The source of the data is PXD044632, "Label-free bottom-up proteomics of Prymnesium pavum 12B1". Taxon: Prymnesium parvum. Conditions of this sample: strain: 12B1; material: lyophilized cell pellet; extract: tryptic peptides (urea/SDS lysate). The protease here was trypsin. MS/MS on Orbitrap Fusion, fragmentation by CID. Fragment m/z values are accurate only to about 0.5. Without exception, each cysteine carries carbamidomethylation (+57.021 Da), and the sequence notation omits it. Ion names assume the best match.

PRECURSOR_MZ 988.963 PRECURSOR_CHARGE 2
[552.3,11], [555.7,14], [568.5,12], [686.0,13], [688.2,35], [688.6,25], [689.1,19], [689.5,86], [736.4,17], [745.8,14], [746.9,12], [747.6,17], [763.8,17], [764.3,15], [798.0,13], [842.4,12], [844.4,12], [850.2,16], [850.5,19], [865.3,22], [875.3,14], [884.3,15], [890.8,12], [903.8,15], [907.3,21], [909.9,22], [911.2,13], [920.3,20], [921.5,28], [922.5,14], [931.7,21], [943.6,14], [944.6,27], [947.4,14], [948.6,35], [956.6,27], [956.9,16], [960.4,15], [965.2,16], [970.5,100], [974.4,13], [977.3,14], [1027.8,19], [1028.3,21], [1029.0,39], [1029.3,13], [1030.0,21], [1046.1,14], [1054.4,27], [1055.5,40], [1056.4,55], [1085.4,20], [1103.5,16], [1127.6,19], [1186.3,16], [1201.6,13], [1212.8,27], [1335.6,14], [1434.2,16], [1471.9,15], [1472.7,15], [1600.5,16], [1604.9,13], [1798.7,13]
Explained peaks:
| m/z | ion |
|---|---|
| 850.5 | y7+ |
| 921.5 | y8+ +A |
| 1335.6 | y12+ |
| 943.6 | b10+ |
| 1056.4 | b11+ +L |
| 1127.6 | b12+ +A |
| 1604.9 | y15+ or b16+ |
| 922.5 | y8+ iso1 |
Match: TAAELGVDGELAAM[+15.9949]CVEPK (confidence 90%)
Molecular formula: C82H137N21O31S2; Monoisotopic mass: 1975.9231 Da; Bonds covered: 4 of 18; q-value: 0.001; Taxon: Prymnesium parvum; Precursor neutral mass: 1975.911 Da; Order taken from the database: T1-V7, D8-E10, A13-K19